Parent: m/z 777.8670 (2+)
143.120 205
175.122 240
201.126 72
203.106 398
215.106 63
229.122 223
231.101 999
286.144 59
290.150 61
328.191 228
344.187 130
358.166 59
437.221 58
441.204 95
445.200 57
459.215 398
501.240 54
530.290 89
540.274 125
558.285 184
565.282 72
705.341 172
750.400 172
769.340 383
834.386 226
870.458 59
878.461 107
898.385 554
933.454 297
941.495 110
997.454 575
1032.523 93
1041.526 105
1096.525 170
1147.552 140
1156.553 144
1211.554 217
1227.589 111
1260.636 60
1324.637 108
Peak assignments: 175.12 [y1] | 290.15 [y2] | 437.22 [y3] | 565.28 [y4] | 769.34 [y6] | 898.39 [y7] | 997.45 [y8] | 1096.53 [y9] | 1211.55 [y10] | 1324.64 [y11] | 231.10 [b2] | 344.19 [b3] | 459.22 [b4] | 558.29 [b5] | 705.34 [y6-64] | 834.39 [y7-64] | 933.45 [y8-64] | 1032.52 [y9-64] | 1147.55 [y10-64] | 1260.64 [y11-64] | 441.20 [b4-18] | 540.27 [b5-18] | 203.11 [a2] | 530.29 [a5] | 201.13 [internal-LD-28] | 215.11 [internal-DV] | 229.12 [internal-LD] | 286.14 [internal-VEG] | 328.19 [internal-LDV] | 358.17 [internal-ELD]
Top candidate: TELDVVEGM[+15.9949]QFDR, probability 0.99
PTMs: oxidation on M9
Chemical formula: C65H103N17O25S
Mass error: +10.5 ppm
Explained intensity: 85%
Measured neutral mass: 1553.719 Da

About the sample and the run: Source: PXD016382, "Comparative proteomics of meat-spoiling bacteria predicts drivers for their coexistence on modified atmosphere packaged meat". Sample conditions: material: bacterial cells; medium: meat simulation medium; time: exponential growth phase. For digestion, trypsin was used. Instrument = Q Exactive HF-X; fragmentation = HCD.